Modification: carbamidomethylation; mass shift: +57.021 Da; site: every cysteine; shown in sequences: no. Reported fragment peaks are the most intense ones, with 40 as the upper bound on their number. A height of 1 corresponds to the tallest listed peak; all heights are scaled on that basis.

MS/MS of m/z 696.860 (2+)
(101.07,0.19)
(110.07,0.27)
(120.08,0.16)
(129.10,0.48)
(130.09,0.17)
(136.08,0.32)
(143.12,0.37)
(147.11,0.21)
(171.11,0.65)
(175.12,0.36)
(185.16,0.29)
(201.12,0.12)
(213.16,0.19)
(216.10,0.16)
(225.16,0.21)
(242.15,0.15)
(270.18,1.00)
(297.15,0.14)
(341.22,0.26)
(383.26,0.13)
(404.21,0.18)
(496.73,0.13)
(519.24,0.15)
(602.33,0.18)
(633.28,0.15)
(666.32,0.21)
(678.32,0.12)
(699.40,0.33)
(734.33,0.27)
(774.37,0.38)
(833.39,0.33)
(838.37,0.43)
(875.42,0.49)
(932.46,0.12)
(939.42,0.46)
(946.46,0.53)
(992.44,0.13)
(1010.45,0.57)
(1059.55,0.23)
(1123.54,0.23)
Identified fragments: {"143.12": "a(2)", "171.11": "b(2)", "175.12": "y(1)", "185.16": "IV-CO internal", "201.12": "TV internal", "213.16": "IV internal", "270.18": "b(3)", "383.26": "b(4)", "496.73": "y(10)-H2O++", "602.33": "y(6)-CH4SO", "666.32": "y(6)", "774.37": "y(8)-CH4SO", "838.37": "y(8)", "875.42": "y(9)-CH4SO", "939.42": "y(9)", "946.46": "y(10)-CH4SO", "992.44": "y(10)-H2O", "1010.45": "y(10)", "1123.54": "y(11)"}
First choice: GIVIATGDSTVM(ox)GR, probability 0.99
Mods: oxidation on M12 | Chemical formula: C57H101N17O21S | Monoisotopic mass: 1391.7079 Da | Bonds covered: 7 of 13 | Taxon: Homo sapiens | Observed mass: 1391.705 Da

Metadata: The analysed material came from Homo sapiens. Sample details: material: ejaculated spermatozoa. Cleavage enzyme: trypsin. Fragmentation mode: HCD.